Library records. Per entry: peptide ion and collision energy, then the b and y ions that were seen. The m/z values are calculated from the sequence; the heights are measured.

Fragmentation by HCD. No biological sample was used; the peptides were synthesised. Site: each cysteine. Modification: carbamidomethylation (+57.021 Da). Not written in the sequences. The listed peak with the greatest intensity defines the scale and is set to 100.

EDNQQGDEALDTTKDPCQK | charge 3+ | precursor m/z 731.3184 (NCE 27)
147.113 (5) y1;
245.077 (6) b2;
275.171 (3) y2;
359.120 (6) b3;
487.178 (5) b4;
489.240 (6) y8^2;
532.255 (48) y4;
546.753 (7) y9^2;
603.295 (8) y10^2;
638.814 (10) y11^2;
647.282 (5) y5;
703.335 (11) y12^2;
760.849 (16) y13^2;
775.377 (4) y6;
789.359 (100) y14^2;
853.388 (31) y15^2;
917.418 (5) y16^2;
974.439 (4) y17^2;
977.472 (7) y8;
1023.421 (8) b18^2;
1092.499 (6) y9

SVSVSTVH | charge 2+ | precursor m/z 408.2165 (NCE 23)
156.077 (13) y1;
187.108 (34) b2;
255.145 (4) y2;
274.140 (7) b3;
315.166 (2) y6^2;
356.193 (4) y3;
364.701 (2) y7^2;
373.208 (1) b4;
443.225 (23) y4;
460.240 (1) b5;
542.293 (11) y5;
629.325 (100) y6;
728.394 (1) y7

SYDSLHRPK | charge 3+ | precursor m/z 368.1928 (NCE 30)
147.113 (6) y1;
244.166 (24) y2;
251.103 (17) b2;
269.166 (48) y4^2;
325.708 (27) y5^2;
366.130 (13) b3;
369.224 (45) y6^2;
400.267 (43) y3;
426.738 (98) y7^2;
508.270 (27) y8^2;
537.326 (100) y4;
650.410 (23) y5;
737.442 (25) y6;
852.469 (13) y7

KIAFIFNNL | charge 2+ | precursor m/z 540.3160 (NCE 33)
132.102 (19) y1;
242.186 (8) b2;
246.145 (26) y2;
313.223 (19) b3;
360.188 (7) y3;
360.726 (1) b6^2;
417.747 (1) b7^2;
460.292 (37) b4;
474.769 (2) b8^2;
507.256 (7) y4;
573.376 (100) b5;
720.444 (35) b6;
834.487 (22) b7;
948.530 (13) b8

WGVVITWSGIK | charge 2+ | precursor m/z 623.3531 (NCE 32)
147.113 (8) y1;
244.108 (100) b2;
260.197 (3) y2;
317.218 (9) y3;
343.176 (52) b3;
404.250 (20) y4;
442.245 (9) b4;
555.329 (2) b5;
590.330 (18) y5;
691.377 (50) y6;
804.461 (79) y7;
903.530 (91) y8;
1002.598 (24) y9;
1059.620 (55) y10;
1099.594 (2) b10

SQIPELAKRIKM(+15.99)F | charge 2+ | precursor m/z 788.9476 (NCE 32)
166.086 (5) y1;
216.098 (100) b2;
313.122 (4) y2;
329.182 (11) b3;
624.860 (55) y10^2;
632.890 (3) b11^2;
681.402 (7) y11^2;
710.402 (3) y5;
909.534 (6) y7;
1022.618 (4) y8;
1151.661 (3) y9;
1248.713 (54) y10